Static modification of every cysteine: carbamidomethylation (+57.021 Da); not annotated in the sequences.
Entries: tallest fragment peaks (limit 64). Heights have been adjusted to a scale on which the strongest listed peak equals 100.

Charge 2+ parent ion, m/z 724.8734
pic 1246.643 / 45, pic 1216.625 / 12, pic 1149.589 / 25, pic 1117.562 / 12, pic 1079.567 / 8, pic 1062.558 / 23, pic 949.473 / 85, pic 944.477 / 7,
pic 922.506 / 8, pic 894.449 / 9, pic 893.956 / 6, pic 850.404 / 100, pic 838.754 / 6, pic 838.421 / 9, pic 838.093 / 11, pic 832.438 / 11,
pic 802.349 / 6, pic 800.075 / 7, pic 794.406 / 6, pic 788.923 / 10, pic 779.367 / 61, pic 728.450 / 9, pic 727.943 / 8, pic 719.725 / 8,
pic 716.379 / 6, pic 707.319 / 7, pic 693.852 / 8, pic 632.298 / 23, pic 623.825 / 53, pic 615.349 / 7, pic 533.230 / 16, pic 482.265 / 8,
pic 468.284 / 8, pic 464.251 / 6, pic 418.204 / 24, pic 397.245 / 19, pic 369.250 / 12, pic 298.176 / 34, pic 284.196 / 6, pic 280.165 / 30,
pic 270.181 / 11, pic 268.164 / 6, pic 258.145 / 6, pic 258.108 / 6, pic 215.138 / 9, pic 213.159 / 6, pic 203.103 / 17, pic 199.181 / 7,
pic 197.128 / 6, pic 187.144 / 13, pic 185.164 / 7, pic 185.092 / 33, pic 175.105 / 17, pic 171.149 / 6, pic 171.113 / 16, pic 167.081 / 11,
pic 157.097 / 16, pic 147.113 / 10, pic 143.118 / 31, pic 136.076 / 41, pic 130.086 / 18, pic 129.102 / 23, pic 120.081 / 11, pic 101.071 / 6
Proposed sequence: TTPSIVAFVDGGER
Confidence in the match: 0.99
Lower-ranked matches: n/a
Theoretical neutral mass: 1447.7307 Da
Matched intensity: 63%
Bond coverage: 9 of 13
Neutral mass: 1447.732 Da
Annotated peaks: 120.081 F immonium, 143.118 internal-VA-CO, 171.113 internal-VA, 185.092 b2-H2O, 185.164 internal-IV-CO, 203.103 b2, 213.159 internal-IV, 280.165 internal-PSI-H2O, 284.196 internal-IVA, 298.176 internal-PSI, 397.245 internal-PSIV, 418.204 y4, 468.284 internal-PSIVA, 482.265 b5-H2O, 533.230 y5, 615.349 internal-PSIVAF, 623.825 y12^2+, 632.298 y6, 779.367 y7, 850.404 y8, 949.473 y9, 1062.558 y10, 1149.589 y11, 1246.643 y12

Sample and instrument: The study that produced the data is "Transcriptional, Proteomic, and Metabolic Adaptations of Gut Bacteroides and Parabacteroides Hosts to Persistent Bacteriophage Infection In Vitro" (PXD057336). The protease here was trypsin. Fragmentation by HCD; spectra measured on Orbitrap Exploris 480.